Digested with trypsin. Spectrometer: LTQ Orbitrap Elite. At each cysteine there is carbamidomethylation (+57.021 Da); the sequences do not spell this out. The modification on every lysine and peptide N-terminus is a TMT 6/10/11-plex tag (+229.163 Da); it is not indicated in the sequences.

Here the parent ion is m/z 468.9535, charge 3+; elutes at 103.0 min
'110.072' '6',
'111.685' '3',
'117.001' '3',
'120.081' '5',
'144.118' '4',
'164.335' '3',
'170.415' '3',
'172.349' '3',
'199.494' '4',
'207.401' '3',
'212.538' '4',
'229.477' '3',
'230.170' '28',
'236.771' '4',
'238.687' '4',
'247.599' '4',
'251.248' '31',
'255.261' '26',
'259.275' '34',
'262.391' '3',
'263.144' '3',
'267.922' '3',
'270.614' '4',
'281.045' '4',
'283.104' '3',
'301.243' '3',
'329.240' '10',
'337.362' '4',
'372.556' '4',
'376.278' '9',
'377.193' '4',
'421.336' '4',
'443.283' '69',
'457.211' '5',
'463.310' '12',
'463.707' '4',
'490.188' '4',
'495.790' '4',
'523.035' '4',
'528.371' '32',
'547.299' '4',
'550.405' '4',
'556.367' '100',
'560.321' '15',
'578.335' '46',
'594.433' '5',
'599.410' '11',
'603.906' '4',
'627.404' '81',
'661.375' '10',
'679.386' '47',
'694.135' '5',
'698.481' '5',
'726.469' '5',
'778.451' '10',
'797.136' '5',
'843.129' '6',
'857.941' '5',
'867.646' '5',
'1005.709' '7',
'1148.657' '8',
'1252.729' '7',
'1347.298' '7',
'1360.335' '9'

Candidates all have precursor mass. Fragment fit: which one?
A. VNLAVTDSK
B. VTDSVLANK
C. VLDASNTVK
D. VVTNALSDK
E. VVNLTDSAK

A, that is, VNLAVTDSK.

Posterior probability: 0.99
Interpreted peaks:
ion	m/z
y1	376.278
y2	463.310
y3	578.335
y4	679.386
y5	778.451
b1	329.240
b2	443.283
b3	556.367
b4	627.404
b5	726.469
y3-H2O	560.321
y4-H2O	661.375
a1	301.243
a3	528.371
a4	599.410
a5	698.481
tag ion	230.170